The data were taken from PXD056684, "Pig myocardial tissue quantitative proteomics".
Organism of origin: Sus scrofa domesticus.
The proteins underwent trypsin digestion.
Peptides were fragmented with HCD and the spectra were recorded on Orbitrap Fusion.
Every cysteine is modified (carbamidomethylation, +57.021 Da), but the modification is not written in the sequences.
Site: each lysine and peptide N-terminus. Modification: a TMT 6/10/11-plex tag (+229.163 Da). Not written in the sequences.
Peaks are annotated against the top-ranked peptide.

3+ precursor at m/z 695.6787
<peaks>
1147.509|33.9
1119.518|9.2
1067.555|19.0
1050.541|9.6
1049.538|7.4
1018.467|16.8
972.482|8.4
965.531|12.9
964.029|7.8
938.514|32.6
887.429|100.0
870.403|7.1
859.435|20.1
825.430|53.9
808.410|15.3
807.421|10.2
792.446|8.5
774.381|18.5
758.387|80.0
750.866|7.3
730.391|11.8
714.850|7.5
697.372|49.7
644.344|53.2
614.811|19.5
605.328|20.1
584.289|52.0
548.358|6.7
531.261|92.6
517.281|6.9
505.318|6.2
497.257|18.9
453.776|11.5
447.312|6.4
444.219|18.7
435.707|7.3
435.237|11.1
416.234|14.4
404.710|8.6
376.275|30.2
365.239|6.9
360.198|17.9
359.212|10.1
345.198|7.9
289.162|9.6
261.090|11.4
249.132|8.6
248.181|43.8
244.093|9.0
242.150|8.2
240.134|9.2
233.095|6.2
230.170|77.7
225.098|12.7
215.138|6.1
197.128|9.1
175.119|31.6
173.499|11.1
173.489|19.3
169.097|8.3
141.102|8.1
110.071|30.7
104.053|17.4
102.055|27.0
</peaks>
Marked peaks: immonium E 102.055; immonium M 104.053; immonium H 110.071; y1 175.119; internal-SH 225.098; cleaved tag 230.170; internal-EM-CO 233.095; internal-IQ 242.150; internal-NE 244.093; y4^2 249.132; internal-EM 261.090; y2 289.162; b1 359.212; y3 360.198; y7-NH3^2 404.710; b2 416.234; y4 497.257; b3 531.261; y5 584.289; b4 644.344; y6 697.372; a5 730.391; b5 758.387; y7-H2O 807.421; y7-NH3 808.410; y7 825.430; a6 859.435; b6-NH3 870.403; b6 887.429; y8 938.514; b7 1018.467; y9-H2O 1049.538; y9-H2O 13C 1050.541; y9 1067.555; a8 1119.518; b8 1147.509
Peptide candidates:
1. EGDLNEMEIQLSHANR (99%)
PTMs: only the fixed ones
Molecular formula: C83[13C]4H142N25[15N]O31S
Theoretical neutral mass: 2084.0160 Da
Matched intensity: 74%
Bond coverage: 15 of 15
Measured neutral mass: 2084.014 Da
Order taken from the database: none